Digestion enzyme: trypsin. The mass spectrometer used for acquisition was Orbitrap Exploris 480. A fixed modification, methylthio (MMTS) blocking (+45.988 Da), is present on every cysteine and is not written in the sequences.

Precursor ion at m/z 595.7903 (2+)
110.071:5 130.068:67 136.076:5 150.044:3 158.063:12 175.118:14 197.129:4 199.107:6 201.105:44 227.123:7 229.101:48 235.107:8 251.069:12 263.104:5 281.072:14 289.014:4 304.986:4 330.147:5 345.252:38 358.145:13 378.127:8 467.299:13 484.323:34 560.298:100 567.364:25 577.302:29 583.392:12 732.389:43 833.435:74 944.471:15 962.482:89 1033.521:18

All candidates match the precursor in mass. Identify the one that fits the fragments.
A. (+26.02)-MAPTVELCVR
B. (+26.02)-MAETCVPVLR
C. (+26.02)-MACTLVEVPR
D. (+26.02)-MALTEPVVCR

B - (+26.02)-MAETCVPVLR. Count of matched b and y ions: 5 for A, 10 for B, 5 for C and 5 for D.

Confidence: 85%
Fragment assignments: 175.12 = y1+, 484.32 = y4+, 583.39 = y5+, 732.39 = y6+, 833.44 = y7+, 962.48 = y8+, 1033.52 = y9+, 158.06 = b1+, 229.10 = b2+, 358.15 = b3+, 467.30 = y4-NH3+, 944.47 = y8-H2O+, 130.07 = a1+, 201.11 = a2+, 330.15 = a3+, 197.13 = int VP